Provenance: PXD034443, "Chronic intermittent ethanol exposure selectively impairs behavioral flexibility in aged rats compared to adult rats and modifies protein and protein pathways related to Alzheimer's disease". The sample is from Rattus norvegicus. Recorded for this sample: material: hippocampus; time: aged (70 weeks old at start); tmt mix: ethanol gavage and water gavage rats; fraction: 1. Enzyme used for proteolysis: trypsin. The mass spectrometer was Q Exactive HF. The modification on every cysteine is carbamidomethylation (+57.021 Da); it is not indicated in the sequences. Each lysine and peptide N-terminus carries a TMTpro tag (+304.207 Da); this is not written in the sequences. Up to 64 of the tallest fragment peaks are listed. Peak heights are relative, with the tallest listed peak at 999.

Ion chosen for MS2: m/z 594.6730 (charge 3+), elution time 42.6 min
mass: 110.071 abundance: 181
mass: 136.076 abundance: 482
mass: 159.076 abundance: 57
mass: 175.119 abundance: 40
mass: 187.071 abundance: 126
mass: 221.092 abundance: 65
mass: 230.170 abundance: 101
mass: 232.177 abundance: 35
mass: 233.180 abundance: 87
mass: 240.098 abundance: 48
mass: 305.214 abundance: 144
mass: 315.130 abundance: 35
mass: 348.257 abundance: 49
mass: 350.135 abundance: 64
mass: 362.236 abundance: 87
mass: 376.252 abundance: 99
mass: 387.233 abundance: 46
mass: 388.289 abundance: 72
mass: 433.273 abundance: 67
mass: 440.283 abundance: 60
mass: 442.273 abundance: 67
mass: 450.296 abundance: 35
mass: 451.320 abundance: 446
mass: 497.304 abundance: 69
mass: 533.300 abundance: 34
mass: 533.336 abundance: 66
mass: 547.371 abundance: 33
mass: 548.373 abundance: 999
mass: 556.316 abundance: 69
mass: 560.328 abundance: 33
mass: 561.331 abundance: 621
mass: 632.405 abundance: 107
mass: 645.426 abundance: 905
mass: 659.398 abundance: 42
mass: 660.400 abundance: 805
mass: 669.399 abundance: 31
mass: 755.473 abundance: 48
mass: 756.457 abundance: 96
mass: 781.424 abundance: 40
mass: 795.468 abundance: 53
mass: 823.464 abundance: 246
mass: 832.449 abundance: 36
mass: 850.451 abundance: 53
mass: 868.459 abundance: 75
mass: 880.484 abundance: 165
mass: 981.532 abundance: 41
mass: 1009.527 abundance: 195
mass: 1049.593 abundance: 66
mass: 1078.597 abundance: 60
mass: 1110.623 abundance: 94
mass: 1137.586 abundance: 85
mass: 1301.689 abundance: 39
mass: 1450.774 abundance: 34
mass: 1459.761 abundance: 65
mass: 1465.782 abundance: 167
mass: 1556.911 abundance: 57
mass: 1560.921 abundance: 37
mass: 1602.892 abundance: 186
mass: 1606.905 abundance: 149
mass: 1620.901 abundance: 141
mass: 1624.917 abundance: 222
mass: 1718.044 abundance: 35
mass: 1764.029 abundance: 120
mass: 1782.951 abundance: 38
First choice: AGQVYGEQPPK [99%]
Mods: only the fixed ones
Formula: C68[13C]14H130N16[15N]4O23
Calculated monoisotopic mass: 1780.9969 Da
Error: +0.2 ppm
Share of listed intensity explained: 68%
Backbone bonds with an ion: 10 of 10
Protein match: Caskin-1 (Caskin1, Q8VHK2)
Protein positions: 453-463
Taxon: Rattus norvegicus
Peptide ends: one end was not made by the enzyme
Annotated peaks:
y2	548.373
y3	645.426
b4	660.400
b3	561.331
imm(Y)	136.076
y1	451.320
b5	823.464
b7	1009.527
b6	880.484
cleaved tag	305.214
int. GE	187.071
a4	632.405
b1	376.252
y4-NH3	756.457
b8	1137.586
b2	433.273
a3	533.336
int. YG	221.092
int. YGE	350.135
int. GE-CO	159.076
a5	795.468
a1	348.257
y4-H2O	755.473
a7	981.532
int. GEQ	315.130